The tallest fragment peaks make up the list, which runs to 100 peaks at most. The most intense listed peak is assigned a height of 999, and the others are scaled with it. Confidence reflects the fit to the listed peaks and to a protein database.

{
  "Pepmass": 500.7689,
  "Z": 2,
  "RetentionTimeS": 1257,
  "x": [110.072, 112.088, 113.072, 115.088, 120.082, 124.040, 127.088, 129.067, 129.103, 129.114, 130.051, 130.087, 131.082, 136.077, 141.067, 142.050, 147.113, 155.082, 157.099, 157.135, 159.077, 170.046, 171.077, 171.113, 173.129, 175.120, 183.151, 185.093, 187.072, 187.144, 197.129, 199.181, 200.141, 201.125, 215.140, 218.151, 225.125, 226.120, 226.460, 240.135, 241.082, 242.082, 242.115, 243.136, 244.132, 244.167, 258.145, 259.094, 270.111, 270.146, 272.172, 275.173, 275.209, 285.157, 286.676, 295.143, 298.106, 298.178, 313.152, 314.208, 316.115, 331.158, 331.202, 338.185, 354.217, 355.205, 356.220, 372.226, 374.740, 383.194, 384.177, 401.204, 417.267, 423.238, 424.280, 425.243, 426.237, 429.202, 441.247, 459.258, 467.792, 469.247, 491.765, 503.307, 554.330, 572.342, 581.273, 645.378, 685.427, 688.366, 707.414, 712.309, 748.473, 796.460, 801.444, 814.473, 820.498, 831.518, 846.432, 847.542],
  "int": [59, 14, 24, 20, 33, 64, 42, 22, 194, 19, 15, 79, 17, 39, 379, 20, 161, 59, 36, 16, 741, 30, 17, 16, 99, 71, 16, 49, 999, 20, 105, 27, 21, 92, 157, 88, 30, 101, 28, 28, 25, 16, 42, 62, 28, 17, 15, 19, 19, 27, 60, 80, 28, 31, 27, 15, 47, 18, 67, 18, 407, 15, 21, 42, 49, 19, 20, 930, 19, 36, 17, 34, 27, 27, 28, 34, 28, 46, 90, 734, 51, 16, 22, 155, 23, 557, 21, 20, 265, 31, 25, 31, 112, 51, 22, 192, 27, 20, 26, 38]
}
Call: GEEIISPGAK (prob. 0.99)
Modified residues: none
Calculated monoisotopic mass: 999.5237 Da
Backbone bonds with an ion: 8 of 9
Neutral mass: 999.523 Da
Peak labels: 147.113 [y1], 218.151 [y2], 275.173 [y3], 372.226 [y4], 459.258 [y5], 572.342 [y6], 286.676 [y6^2], 685.427 [y7], 814.473 [y8], 187.072 [b2], 316.115 [b3], 429.202 [b4], 129.103 [y1-H2O], 130.087 [y1-NH3], 200.141 [y2-H2O], 201.125 [y2-NH3], 258.145 [y3-NH3], 354.217 [y4-H2O], 441.247 [y5-H2O], 554.330 [y6-H2O], 796.460 [y8-H2O], 298.106 [b3-H2O], 159.077 [a2], 401.204 [a4], 491.765 [p-H2O^2], 127.088 [int PG-CO], 129.067 [int GA], 155.082 [int PG], 157.099 [int SP-CO], 185.093 [int SP], 215.140 [int EI-CO], 225.125 [int EI-H2O], 226.120 [int PGA], 241.082 [int EE-H2O], 242.115 [int SPG], 243.136 [int EI], 259.094 [int EE], 298.178 [int ISP], 313.152 [int SPGA], 314.208 [int IIS], 356.220 [int EII]

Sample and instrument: The digest was prepared with trypsin. For these spectra the fragmentation method was HCD.